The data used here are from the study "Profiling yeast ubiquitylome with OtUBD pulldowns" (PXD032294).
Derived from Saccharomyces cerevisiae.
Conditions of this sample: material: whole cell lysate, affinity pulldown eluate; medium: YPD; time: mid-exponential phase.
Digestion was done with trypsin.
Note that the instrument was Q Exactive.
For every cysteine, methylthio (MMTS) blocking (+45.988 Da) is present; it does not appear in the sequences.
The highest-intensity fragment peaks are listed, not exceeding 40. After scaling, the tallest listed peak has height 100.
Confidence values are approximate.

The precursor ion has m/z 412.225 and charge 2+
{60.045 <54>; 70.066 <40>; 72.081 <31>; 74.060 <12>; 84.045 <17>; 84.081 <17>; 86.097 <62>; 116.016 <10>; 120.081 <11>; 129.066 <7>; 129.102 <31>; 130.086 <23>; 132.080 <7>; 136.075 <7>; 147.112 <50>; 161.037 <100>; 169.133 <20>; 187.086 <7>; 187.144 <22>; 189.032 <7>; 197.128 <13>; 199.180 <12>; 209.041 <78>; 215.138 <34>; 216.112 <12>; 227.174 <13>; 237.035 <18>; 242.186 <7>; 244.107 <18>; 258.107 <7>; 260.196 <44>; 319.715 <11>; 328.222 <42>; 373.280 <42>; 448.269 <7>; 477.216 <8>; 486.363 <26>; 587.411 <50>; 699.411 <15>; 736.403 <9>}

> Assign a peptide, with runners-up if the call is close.
SCTILIK, almost certain, 99%

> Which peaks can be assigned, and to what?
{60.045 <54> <a1>; 70.066 <40> <?>; 72.081 <31> <?>; 74.060 <12> <imm T>; 84.045 <17> <?>; 84.081 <17> <imm K-NH3>; 86.097 <62> <imm L/I>; 116.016 <10> <?>; 120.081 <11> <?>; 129.066 <7> <?>; 129.102 <31> <y1-H2O>; 130.086 <23> <y1-NH3>; 132.080 <7> <?>; 136.075 <7> <?>; 147.112 <50> <y1>; 161.037 <100> <?>; 169.133 <20> <?>; 187.086 <7> <?>; 187.144 <22> <int TI-CO>; 189.032 <7> <?>; 197.128 <13> <int TI-H2O>; 199.180 <12> <int IL-CO>; 209.041 <78> <a2>; 215.138 <34> <int TI>; 216.112 <12> <?>; 227.174 <13> <int IL>; 237.035 <18> <b2>; 242.186 <7> <y2-H2O>; 244.107 <18> <?>; 258.107 <7> <?>; 260.196 <44> <y2>; 319.715 <11> <?>; 328.222 <42> <int TIL>; 373.280 <42> <y3>; 448.269 <7> <?>; 477.216 <8> <int CTIL>; 486.363 <26> <y4>; 587.411 <50> <y5>; 699.411 <15> <?>; 736.403 <9> <y6>}

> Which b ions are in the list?
b2.

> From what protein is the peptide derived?
T-complex protein 1 subunit zeta (CCT6, P39079), residues 375 to 381.

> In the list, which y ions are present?
y1, y2, y3, y4, y5 and y6.